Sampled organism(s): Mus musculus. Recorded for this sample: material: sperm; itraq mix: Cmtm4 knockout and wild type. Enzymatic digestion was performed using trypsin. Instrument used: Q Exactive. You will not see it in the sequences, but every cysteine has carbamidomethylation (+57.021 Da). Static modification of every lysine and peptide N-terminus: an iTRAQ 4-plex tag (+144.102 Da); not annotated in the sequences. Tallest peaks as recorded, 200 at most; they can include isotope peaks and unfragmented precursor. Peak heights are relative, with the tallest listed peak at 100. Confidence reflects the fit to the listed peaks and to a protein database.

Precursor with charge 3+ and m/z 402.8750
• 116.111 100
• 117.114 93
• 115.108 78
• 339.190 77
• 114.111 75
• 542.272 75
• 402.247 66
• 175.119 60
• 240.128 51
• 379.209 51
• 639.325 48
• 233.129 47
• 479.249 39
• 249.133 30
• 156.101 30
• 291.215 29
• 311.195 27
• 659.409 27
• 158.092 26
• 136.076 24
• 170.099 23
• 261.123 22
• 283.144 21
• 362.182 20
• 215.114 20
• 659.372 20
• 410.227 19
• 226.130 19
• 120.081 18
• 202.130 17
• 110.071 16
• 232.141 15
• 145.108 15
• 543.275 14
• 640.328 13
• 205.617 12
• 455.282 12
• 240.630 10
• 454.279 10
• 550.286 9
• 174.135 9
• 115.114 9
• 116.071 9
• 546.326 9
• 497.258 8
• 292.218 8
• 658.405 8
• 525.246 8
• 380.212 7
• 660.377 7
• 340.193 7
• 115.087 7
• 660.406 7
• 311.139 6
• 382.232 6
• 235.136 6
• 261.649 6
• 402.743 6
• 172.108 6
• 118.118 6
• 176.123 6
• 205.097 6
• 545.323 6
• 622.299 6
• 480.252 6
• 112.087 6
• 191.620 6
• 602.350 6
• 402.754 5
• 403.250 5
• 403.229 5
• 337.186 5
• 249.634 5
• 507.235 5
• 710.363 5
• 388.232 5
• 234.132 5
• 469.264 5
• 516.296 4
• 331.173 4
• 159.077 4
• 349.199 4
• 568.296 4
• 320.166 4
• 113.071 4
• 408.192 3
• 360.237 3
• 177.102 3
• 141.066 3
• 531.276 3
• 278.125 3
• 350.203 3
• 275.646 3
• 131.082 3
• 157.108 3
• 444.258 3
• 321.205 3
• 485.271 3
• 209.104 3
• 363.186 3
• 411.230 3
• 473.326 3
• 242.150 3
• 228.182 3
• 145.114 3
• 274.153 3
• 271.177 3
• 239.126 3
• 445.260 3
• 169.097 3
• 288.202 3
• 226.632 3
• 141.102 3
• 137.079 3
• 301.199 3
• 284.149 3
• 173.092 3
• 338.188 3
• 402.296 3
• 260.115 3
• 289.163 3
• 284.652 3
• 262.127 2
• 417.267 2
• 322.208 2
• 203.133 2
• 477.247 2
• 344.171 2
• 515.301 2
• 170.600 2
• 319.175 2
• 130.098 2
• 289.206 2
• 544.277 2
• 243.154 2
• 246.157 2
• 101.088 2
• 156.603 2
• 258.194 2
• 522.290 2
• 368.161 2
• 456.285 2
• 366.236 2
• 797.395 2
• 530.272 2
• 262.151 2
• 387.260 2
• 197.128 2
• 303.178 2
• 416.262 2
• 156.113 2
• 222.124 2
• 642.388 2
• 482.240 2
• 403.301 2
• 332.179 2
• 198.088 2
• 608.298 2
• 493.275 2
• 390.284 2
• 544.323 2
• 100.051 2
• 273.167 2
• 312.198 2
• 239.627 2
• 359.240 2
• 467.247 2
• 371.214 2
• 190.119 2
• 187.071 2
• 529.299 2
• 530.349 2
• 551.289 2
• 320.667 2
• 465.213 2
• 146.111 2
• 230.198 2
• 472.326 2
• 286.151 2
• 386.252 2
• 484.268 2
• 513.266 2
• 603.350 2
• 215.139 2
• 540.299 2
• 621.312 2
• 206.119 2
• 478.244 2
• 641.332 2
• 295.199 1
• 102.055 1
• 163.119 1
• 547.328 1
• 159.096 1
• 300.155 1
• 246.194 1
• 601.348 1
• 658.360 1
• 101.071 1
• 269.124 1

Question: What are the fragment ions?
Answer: 110.071 immonium H; 112.087 immonium R-NH3; 114.111 reporter; 115.108 reporter; 115.114 reporter; 116.111 reporter; 117.114 reporter; 118.118 reporter iso1; 120.081 immonium F; 131.082 int(AS-CO); 136.076 immonium Y; 137.079 immonium Y iso1; 141.066 int(AS-H2O); 141.102 int(AP-CO); 145.108 tag ion; 146.111 tag ion iso1; 157.108 y1-H2O; 158.092 y1-NH3; 159.077 int(AS); 159.096 y1-NH3 iso1; 169.097 int(AP); 170.099 b2²⁺; 170.600 b2²⁺ iso1; 174.135 a1; 175.119 y1; 176.123 y1 iso1; 177.102 int(FG-CO); 202.130 b1; 203.133 b1 iso1; 205.097 int(FG); 205.617 b3²⁺; 206.119 b3²⁺ iso1; 209.104 int(HA); 215.114 y2-NH3; 232.141 y2; 233.129 int(PY-CO); 234.132 int(PY-CO) iso1; 240.128 b4-H2O²⁺; 240.630 b4-H2O²⁺ iso1; 249.133 b4²⁺; 249.634 b4²⁺ iso1; 261.123 int(PY); 262.127 int(PY) iso1; 275.646 b5-H2O²⁺; 283.144 int(YF-CO); 284.149 int(YF-CO) iso1; 311.139 int(YF); 311.195 a2; 312.198 a2 iso1; 320.166 y5²⁺; 320.667 y5²⁺ iso1; 339.190 b2; 340.193 b2 iso1; 362.182 y3-NH3; 363.186 y3-NH3 iso1; 368.161 int(YFG); 379.209 y3; 380.212 y3 iso1; 382.232 a3; 408.192 int(PYF); 410.227 b3; 411.230 b3 iso1; 465.213 int(PYFG); 469.264 a4; 479.249 b4-H2O; 480.252 b4-H2O iso1; 497.258 b4; 525.246 y4-NH3; 540.299 a5; 542.272 y4; 543.275 y4 iso1; 544.277 y4 iso2; 550.286 b5-H2O; 551.289 b5-H2O iso1; 568.296 b5; 622.299 y5-NH3; 639.325 y5; 640.328 y5 iso1; 641.332 y5 iso2; 710.363 y6; 797.395 y7

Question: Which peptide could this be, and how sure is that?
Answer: GHASAPYFGR (prob. 99%)